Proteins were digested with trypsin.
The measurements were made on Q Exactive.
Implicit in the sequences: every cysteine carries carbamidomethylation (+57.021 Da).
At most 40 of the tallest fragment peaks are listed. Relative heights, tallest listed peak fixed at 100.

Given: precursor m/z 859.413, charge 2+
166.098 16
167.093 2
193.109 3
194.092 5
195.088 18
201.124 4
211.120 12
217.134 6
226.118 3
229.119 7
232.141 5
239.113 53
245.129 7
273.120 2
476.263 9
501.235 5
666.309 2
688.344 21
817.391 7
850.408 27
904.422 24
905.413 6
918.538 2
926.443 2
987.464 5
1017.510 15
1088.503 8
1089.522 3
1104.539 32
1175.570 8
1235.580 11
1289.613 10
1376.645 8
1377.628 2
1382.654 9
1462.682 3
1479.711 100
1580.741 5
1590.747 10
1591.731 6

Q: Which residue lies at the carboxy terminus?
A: Tyrosine, Y.

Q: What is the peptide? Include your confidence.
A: HTPFFTNYRPQFY [secure, 99%]

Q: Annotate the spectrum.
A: y7 = 987.46, y8 = 1088.50, y9 = 1235.58, y10 = 1382.65, y11 = 1479.71, y12 = 1580.74, b2 = 239.11, y11-NH3 = 1462.68, a2 = 211.12, p-H2O^2 = 850.41, int. PF-CO = 217.13, int. PQ = 226.12, int. PF = 245.13